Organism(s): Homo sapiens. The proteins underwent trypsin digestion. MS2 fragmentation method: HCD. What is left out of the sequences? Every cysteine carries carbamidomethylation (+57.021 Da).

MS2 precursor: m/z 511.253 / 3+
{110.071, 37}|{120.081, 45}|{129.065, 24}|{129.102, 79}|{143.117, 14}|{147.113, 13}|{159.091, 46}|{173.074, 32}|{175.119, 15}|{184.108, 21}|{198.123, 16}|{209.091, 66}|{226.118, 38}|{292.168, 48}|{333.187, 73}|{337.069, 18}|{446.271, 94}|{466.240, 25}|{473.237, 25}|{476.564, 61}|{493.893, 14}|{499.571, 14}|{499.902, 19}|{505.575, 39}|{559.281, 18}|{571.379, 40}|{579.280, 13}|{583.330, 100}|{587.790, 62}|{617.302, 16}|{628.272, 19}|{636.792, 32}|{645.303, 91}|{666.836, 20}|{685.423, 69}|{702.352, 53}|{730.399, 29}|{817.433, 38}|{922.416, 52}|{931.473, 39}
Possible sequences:
1. NKDGWNSFHIASR	0.99
Elemental formula: C67H98N22O20; Protein's organism: Homo sapiens; Neutral mass: 1530.737 Da; Residues the ladder does not order: A11-S12
Peak identities:
{110.071, 37} imm(H)|{120.081, 45} imm(F)|{129.065, 24} unknown|{129.102, 79} unknown|{143.117, 14} unknown|{147.113, 13} unknown|{159.091, 46} imm(W)|{173.074, 32} unknown|{175.119, 15} y1|{184.108, 21} unknown|{198.123, 16} unknown|{209.091, 66} unknown|{226.118, 38} b2-NH3|{292.168, 48} y5++|{333.187, 73} y3|{337.069, 18} unknown|{446.271, 94} y4|{466.240, 25} y8++|{473.237, 25} y12+++|{476.564, 61} unknown|{493.893, 14} unknown|{499.571, 14} unknown|{499.902, 19} unknown|{505.575, 39} parent-NH3+++|{559.281, 18} y9++|{571.379, 40} unknown|{579.280, 13} y10-NH3++|{583.330, 100} y5|{587.790, 62} y10++|{617.302, 16} unknown|{628.272, 19} unknown|{636.792, 32} y11-NH3++|{645.303, 91} y11++|{666.836, 20} unknown|{685.423, 69} unknown|{702.352, 53} unknown|{730.399, 29} y6|{817.433, 38} y7|{922.416, 52} unknown|{931.473, 39} y8